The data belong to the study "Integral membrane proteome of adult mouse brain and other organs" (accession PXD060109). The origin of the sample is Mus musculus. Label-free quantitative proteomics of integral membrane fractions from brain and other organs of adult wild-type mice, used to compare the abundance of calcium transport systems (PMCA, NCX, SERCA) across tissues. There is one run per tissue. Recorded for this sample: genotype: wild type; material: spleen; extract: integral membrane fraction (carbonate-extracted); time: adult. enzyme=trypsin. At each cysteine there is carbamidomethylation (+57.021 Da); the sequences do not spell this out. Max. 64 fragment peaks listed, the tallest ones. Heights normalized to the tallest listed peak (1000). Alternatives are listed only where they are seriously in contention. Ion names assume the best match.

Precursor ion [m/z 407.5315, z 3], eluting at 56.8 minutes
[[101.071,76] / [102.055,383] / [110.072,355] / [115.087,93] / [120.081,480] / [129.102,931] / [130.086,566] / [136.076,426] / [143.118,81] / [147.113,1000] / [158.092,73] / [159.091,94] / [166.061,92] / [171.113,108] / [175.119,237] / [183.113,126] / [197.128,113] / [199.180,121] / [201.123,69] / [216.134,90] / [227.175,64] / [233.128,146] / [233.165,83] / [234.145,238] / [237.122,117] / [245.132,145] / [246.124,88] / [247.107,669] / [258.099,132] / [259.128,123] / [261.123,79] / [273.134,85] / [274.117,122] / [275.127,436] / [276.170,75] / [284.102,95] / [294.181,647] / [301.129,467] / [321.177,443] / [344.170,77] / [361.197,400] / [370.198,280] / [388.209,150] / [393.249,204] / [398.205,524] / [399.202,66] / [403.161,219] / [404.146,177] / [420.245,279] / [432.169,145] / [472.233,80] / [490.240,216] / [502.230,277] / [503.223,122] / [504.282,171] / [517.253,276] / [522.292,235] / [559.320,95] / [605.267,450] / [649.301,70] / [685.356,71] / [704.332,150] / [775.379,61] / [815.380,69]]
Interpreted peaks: 175.119 is y1 +R; 361.197 is y2 +W; 490.240 is y3 +E; 605.267 is y4 +D; 704.332 is y5 +V; 275.127 is b2 +HH; 388.209 is b3 +L; 517.253 is b4 +E; 259.128 is b4++; 158.092 is y1-NH3; 344.170 is y2-NH3; 472.233 is y3-H2O; 370.198 is b3-H2O; 102.055 is immonium E; 110.072 is immonium H; 159.091 is immonium W
Match: HHLEVDEWR
Confidence: firm
Elemental formula: C54H77N17O16
Calculated monoisotopic mass: 1219.5734 Da
Bonds covered: 7 of 8
Source protein: RUS family member 1 (Rusf1, Q91W34)
Measured neutral mass: 1219.573 Da
Order taken from the database: none